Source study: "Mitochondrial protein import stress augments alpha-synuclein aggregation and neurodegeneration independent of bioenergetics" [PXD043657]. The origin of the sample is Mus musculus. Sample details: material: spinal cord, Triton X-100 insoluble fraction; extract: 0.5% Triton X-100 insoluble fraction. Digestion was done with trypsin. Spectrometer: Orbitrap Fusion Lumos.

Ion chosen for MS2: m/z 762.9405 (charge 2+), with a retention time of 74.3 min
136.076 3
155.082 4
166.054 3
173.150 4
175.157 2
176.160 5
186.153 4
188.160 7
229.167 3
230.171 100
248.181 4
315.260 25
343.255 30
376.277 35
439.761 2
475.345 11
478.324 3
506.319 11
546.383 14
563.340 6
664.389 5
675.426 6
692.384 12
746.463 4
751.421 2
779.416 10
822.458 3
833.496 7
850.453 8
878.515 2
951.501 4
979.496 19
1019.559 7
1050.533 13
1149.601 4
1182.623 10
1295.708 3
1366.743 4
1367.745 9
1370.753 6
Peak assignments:
- 376.28: y1 +K[TMT6plex]
- 475.35: y2 +V
- 546.38: y3 +A
- 675.43: y4 +E
- 746.46: y5 +A
- 833.50: y6 +S
- 1019.56: y8 +GE
- 1182.62: y9 +Y
- 343.26: b1 +[TMT6plex]-I
- 506.32: b2 +Y
- 563.34: b3 +G
- 692.38: b4 +E
- 779.42: b5 +S
- 850.45: b6 +A
- 979.50: b7 +E
- 1050.53: b8 +A
- 1149.60: b9 +V
- 315.26: a1
- 478.32: a2
- 664.39: a4
- 751.42: a5
- 822.46: a6
- 951.50: a7
- 136.08: imm Y
- 230.17: tag ion
Interpretation: [TMT6plex]-IYGESAEAVK[TMT6plex]
Match confidence: near certain, 99%
Runners-up: none close
Modifications: a TMT 6/10/11-plex tag on the N-terminus and a TMT 6/10/11-plex tag on K10
Monoisotopic mass: 1523.8601 Da
Precursor error: +4.2 ppm
Backbone bonds with an ion: 9 of 9
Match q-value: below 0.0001
Source protein: RNA-binding protein FXR1 (Fxr1, Q61584)
Species: Mus musculus
Measured neutral mass: 1523.866 Da